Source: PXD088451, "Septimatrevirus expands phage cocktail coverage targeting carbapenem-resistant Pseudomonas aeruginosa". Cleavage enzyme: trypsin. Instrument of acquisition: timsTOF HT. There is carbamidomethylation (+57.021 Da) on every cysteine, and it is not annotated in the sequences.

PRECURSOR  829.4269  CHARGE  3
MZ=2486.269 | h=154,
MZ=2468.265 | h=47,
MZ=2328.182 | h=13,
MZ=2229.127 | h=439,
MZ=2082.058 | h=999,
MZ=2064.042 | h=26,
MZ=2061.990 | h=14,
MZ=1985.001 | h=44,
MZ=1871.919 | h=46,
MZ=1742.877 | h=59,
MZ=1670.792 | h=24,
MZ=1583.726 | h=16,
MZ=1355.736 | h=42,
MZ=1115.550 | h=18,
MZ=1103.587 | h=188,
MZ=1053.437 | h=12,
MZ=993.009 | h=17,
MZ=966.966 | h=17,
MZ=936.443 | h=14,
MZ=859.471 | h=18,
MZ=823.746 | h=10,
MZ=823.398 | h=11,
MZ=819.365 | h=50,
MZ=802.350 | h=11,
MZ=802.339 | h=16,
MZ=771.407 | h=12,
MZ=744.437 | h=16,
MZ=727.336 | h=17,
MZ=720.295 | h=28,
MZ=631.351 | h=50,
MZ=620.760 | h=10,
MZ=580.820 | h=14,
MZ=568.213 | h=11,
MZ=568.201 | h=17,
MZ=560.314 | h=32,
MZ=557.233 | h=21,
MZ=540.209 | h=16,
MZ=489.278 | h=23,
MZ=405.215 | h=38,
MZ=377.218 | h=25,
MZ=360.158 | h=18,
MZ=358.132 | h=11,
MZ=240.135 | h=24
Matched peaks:
- 1355.736: y13
- 771.407: y15 2+
- 1742.877: y17
- 1871.919: y18
- 1985.001: y19
- 993.009: y19 2+
- 2082.058: y20
- 2229.127: y21
- 2328.182: y22
- 405.215: b4
- 2064.042: y20-H2O
- 240.135: b3-H2O
- 377.218: a4
- 823.746: prec-NH3 3+
- 2486.269: prec
Call: GTVFPLESNGEPVHDFASLGLTAK
Match confidence: 90%
Competing matches: -
Modifications: none | Monoisotopic mass: 2485.2489 Da | Intensity explained: 73% | Bond coverage: 8 of 23 | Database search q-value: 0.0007 | Observed mass: 2485.259 Da